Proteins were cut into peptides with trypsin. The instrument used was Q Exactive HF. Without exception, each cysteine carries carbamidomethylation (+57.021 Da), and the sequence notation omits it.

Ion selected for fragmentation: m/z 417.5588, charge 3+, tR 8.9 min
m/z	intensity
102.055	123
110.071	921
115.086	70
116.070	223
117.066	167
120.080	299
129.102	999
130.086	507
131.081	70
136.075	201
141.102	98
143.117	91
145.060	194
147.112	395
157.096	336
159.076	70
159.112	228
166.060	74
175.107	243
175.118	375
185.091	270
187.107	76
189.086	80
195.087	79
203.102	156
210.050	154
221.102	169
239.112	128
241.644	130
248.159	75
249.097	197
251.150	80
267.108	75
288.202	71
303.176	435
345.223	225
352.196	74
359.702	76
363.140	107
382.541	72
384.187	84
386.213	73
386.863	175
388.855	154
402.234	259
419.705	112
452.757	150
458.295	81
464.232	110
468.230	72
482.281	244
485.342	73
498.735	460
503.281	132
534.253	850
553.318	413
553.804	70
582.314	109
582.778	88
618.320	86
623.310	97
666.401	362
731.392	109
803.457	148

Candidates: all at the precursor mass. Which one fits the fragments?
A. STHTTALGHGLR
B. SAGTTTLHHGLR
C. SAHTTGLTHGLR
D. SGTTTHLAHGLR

Answer D: SGTTTHLAHGLR. Matched fragment ions of the b and y series: 7 for A, 7 for B, 7 for C and 14 for D.

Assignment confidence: near certain, 99%
Peak assignments:
mz,ion
110.071,imm. H
553.318,y5
175.118,y1
666.401,y6
402.234,y7++
482.281,y4
345.223,y3
145.060,b2
117.066,a2
452.757,y8++
803.457,y7
503.281,y9++
241.644,y4++
582.314,y11++
352.196,internal THL
288.202,y2
553.804,y10++